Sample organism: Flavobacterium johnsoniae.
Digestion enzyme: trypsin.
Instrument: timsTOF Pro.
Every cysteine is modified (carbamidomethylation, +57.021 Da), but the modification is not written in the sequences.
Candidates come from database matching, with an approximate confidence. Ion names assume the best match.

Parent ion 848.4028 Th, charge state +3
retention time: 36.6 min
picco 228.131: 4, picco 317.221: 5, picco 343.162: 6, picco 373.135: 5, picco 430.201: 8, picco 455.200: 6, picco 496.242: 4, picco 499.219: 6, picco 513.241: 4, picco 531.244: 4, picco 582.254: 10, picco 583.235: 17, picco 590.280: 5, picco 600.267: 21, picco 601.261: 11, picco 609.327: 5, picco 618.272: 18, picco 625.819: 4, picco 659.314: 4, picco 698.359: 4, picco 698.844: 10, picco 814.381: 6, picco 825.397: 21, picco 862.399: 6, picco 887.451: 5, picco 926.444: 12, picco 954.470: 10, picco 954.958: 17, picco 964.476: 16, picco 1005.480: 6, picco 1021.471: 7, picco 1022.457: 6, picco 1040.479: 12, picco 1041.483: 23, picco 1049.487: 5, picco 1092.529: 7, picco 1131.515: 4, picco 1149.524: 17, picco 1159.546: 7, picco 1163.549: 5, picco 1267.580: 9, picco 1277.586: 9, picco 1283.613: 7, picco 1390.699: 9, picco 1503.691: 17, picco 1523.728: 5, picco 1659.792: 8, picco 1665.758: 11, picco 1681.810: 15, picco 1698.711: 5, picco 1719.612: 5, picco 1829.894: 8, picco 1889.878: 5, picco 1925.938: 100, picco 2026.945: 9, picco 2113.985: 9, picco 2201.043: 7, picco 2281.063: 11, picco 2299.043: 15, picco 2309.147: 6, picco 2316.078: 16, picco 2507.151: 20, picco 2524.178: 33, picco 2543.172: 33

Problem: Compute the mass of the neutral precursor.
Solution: By the relation M = (m/z − 1.00728) × 3, M is 2542.187 Da.

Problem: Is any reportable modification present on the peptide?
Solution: No.

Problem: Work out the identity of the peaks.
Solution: 317.22: y3; 609.33: y5; 825.40: y7; 926.44: y8; 1040.48: y9; 1523.73: y13; 1681.81: y15; 1925.94: y17; 2026.95: y18; 2113.99: y19; 2201.04: y20; 2316.08: y21; 228.13: b2; 343.16: b3; 430.20: b4; 618.27: b6; 862.40: b8; 1503.69: b14; 954.47: y17-H2O(2+); 954.96: y17-NH3(2+); 1005.48: y18-NH3(2+); 1092.53: y20-NH3(2+); 2299.04: y21-NH3; 1149.52: y21-H2O(2+); 499.22: b5-H2O; 600.27: b6-H2O; 1131.52: b11-NH3; 590.28: a6; 659.31: int(PFGTQQ)

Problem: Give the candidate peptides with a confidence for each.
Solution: NIDSSTPFGTQQNLNTESYEGIK (confident, 99%)